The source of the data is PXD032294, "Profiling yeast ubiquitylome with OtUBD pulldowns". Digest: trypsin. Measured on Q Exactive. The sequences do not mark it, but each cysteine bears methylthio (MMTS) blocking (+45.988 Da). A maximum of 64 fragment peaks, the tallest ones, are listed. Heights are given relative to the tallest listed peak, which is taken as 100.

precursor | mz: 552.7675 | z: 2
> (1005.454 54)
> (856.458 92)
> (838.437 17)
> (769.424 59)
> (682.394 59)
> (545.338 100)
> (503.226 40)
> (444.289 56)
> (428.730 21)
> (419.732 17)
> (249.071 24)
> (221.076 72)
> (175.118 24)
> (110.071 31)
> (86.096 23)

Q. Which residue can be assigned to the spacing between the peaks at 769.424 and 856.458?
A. Gap of 87.034 observed, consistent with residue mass 87.032 for serine (S).

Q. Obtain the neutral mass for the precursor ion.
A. 1103.520 Da, calculated as (m/z − 1.00728) × 2.

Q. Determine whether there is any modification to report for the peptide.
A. Nope.

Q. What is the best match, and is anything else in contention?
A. VCSSHTGLVR
Probability correct: 99%

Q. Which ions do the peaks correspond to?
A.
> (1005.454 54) [y9]
> (856.458 92) [y8]
> (838.437 17) [y8-H2O]
> (769.424 59) [y7]
> (682.394 59) [y6]
> (545.338 100) [y5]
> (503.226 40) [y9++]
> (444.289 56) [y4]
> (428.730 21) [y8++]
> (419.732 17) [y8-H2O++]
> (249.071 24) [b2]
> (221.076 72) [a2]
> (175.118 24) [y1]
> (110.071 31) [imm. H]
> (86.096 23) [imm. L/I]